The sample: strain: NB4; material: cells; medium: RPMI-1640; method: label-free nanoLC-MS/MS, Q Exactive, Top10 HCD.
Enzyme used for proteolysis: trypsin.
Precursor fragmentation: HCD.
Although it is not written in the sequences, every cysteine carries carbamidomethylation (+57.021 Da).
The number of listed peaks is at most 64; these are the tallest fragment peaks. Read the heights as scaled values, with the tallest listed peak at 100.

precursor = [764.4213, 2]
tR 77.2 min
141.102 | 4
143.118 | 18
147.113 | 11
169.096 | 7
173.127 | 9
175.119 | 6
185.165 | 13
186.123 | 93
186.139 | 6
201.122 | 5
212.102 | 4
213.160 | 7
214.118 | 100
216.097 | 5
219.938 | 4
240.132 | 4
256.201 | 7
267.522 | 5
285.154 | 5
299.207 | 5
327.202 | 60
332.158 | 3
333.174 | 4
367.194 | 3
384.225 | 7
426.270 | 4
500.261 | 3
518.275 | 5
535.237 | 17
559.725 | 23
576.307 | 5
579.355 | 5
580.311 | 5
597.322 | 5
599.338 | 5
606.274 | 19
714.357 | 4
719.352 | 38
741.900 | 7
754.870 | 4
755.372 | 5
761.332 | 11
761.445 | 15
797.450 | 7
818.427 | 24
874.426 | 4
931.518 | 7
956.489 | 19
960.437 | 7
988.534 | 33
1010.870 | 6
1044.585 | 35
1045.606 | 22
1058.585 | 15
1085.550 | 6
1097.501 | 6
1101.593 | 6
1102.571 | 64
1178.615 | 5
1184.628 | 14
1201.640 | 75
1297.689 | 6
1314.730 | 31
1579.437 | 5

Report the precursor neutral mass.
The m/z less the proton mass (1.00728), all multiplied by 2, is 1526.828 Da.

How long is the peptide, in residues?
Residues: 15.

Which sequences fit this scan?
NVIVNGLVLASDGQ[Deamidated]K (high)

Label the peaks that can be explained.
147.11 is y1; 333.17 is y3; 535.24 is y5; 606.27 is y6; 719.35 is y7; 818.43 is y8; 931.52 is y9; 988.53 is y10; 1102.57 is y11; 1201.64 is y12; 1314.73 is y13; 214.12 is b2; 327.20 is b3; 426.27 is b4; 1085.55 is y11-NH3; 1184.63 is y12-NH3; 1297.69 is y13-NH3; 580.31 is b6-NH3; 186.12 is a2; 299.21 is a3; 185.17 is internal-VI-CO; 213.16 is internal-VI; 285.15 is internal-NGL; 384.23 is internal-IVNG

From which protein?
Isoleucine--tRNA ligase, cytoplasmic (IARS1, P41252), residues 586 to 600.

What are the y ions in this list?
y1, y3, y5, y6, y7, y8, y9, y10, y11, y12 and y13.